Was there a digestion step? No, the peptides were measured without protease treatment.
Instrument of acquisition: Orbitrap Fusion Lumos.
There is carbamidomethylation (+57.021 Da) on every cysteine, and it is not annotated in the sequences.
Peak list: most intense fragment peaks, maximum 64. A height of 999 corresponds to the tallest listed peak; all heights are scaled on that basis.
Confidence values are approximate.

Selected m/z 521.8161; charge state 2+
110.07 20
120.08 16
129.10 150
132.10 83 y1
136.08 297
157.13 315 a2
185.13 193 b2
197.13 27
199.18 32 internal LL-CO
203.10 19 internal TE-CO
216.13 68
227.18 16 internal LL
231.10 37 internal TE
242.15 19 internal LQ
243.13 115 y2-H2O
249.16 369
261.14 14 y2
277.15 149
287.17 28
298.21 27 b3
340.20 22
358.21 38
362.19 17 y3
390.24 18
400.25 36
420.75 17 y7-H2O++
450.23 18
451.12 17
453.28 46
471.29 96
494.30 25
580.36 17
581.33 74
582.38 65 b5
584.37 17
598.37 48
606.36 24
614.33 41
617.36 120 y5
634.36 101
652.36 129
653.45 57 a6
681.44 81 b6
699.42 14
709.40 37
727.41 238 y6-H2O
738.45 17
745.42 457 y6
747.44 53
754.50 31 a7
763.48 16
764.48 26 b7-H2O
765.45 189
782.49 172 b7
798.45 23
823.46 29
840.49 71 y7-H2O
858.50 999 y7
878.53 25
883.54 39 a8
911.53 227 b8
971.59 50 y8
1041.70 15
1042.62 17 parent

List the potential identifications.
* ALLQRVTEL (0.99)

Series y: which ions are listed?
y1, y2, y3, y5, y6, y7 and y8.

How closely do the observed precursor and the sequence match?
m/z (calc) = 521.8164; error = -0.6 ppm.

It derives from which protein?
Neuronal pentraxin-2 (NPTX2, P47972, Homo sapiens), residues 204 to 212.